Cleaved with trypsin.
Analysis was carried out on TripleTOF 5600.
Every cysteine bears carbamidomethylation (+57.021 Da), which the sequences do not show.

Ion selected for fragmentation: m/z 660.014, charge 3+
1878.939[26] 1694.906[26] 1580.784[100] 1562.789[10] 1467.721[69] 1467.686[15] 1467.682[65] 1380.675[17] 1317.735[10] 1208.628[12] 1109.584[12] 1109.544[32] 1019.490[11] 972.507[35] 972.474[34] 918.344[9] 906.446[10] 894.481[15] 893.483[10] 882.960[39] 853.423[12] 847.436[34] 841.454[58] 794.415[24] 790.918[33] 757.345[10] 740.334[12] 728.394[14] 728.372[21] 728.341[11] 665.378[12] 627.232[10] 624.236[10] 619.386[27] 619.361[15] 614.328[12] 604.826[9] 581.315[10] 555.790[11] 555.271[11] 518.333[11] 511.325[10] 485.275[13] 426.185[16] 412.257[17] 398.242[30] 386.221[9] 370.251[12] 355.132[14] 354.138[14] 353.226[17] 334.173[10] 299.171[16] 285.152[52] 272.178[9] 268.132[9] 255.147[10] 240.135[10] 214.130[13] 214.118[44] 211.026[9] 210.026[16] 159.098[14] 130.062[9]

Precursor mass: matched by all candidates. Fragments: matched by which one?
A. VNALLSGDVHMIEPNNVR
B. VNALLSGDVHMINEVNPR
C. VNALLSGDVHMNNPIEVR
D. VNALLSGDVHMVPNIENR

Which one? B, VNALLSGDVHMINEVNPR. Count of matched b and y ions: 16 for A, 19 for B, 15 for C and 15 for D.

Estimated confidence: 0.99
Assigned peaks: 214.118 b2, 255.147 y2-NH3, 268.132 b3-NH3, 285.152 b3, 299.171 int(NAL), 386.221 y3, 398.242 b4, 412.257 int(NALL), 485.275 y4, 511.325 b5, 555.271 y9 2+, 614.328 y5, 728.372 y6, 841.454 y7, 847.436 y15 2+, 882.960 y16 2+, 972.507 y8, 1109.544 y9, 1208.628 y10, 1380.675 y12, 1467.686 y13, 1562.789 y14-H2O, 1580.784 y14, 1878.939 y17